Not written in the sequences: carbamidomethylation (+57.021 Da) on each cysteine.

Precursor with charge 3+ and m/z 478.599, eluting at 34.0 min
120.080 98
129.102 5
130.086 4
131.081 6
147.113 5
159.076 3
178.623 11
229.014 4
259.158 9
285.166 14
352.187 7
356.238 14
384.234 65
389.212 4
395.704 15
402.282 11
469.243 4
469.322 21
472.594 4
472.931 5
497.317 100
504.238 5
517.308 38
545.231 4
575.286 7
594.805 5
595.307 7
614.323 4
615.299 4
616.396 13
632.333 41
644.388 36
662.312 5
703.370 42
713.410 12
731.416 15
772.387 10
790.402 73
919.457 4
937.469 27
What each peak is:
| m/z | ion |
|---|---|
| 120.08 | immonium F |
| 129.10 | y1-H2O |
| 130.09 | y1-NH3 |
| 131.08 | internal-SA-CO |
| 147.11 | y1 |
| 159.08 | internal-SA |
| 259.16 | y4²⁺ |
| 285.17 | b2 |
| 352.19 | y6²⁺ |
| 356.24 | a3 |
| 384.23 | b3 |
| 395.70 | y7²⁺ |
| 402.28 | y3 |
| 469.24 | y8²⁺ |
| 469.32 | a4 |
| 472.59 | prec-H2O³⁺ |
| 472.93 | prec-H2O³⁺ M+1 |
| 497.32 | b4 |
| 517.31 | y4 |
| 594.81 | b10²⁺ |
| 595.31 | b10²⁺ M+1 |
| 614.32 | y5-H2O |
| 632.33 | y5 |
| 644.39 | b5 |
| 703.37 | y6 |
| 713.41 | b6-H2O |
| 731.42 | b6 |
| 772.39 | y7-H2O |
| 790.40 | y7 |
| 919.46 | y8-H2O |
| 937.47 | y8 |
First choice: RQVLFSADDRVK
Match confidence: firm
Chemical formula: C62H104N20O19; Monoisotopic mass: 1432.7787 Da; From protein: Fructose-bisphosphate aldolase C (ALDOC, P09972); Species: Homo sapiens; Observed mass: 1432.775 Da; Cleavage: one end was not made by the enzyme

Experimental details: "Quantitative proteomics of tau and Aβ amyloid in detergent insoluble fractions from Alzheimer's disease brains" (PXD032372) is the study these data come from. organism=Homo sapiens. Sample conditions: material: frontal cortex; clinical group: Alzheimer's disease. Cleavage enzyme: Lys-N. Measured on Orbitrap Eclipse (HCD).